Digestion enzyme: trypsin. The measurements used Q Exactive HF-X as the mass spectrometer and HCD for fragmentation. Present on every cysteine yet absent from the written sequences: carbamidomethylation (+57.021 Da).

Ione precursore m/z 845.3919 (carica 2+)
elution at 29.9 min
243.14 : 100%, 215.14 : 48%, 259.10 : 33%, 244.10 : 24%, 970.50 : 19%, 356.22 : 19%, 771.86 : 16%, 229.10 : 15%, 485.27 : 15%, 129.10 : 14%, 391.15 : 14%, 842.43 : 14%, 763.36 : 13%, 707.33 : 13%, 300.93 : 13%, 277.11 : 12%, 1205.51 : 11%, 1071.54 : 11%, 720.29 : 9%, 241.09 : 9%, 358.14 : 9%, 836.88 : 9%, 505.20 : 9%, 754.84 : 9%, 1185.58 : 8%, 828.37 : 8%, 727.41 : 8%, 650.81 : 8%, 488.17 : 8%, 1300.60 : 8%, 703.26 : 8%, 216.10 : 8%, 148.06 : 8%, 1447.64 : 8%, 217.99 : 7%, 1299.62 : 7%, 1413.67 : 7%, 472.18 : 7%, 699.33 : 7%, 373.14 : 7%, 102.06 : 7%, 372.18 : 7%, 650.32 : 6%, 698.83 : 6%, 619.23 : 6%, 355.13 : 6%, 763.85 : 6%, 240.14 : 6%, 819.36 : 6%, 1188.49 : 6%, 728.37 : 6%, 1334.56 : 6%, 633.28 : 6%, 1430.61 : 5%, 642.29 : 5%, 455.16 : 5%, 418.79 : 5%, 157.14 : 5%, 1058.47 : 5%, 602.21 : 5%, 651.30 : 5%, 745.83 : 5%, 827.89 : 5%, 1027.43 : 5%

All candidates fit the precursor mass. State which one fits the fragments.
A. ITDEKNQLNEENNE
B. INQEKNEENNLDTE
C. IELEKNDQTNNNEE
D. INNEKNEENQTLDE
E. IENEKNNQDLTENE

C fits best.

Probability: 99%
Annotated peaks: 148.06 (y1), 277.11 (y2), 391.15 (y3), 505.20 (y4), 619.23 (y5), 720.29 (y6), 1205.51 (y10), 1334.56 (y11), 1447.64 (y12), 243.14 (b2), 356.22 (b3), 485.27 (b4), 727.41 (b6), 842.43 (b7), 970.50 (b8), 1071.54 (b9), 1185.58 (b10), 1299.62 (b11), 650.32 (b11++), 1413.67 (b12), 707.33 (b12++), 771.86 (b13++), 259.10 (y2-H2O), 373.14 (y3-H2O), 488.17 (y4-NH3), 602.21 (y5-NH3), 703.26 (y6-NH3), 1188.49 (y10-NH3), 1430.61 (y12-NH3), 698.83 (b12-NH3++), 763.36 (b13-NH3++), 215.14 (a2), 836.88 (prec-NH3++), 216.10 (internal TN), 229.10 (internal NN), 244.10 (internal DQ), 358.14 (internal NDQ), 372.18 (internal ELE), 472.18 (internal NNNE), 102.06 (immonium E), 699.33 (b12-NH3++ isotope)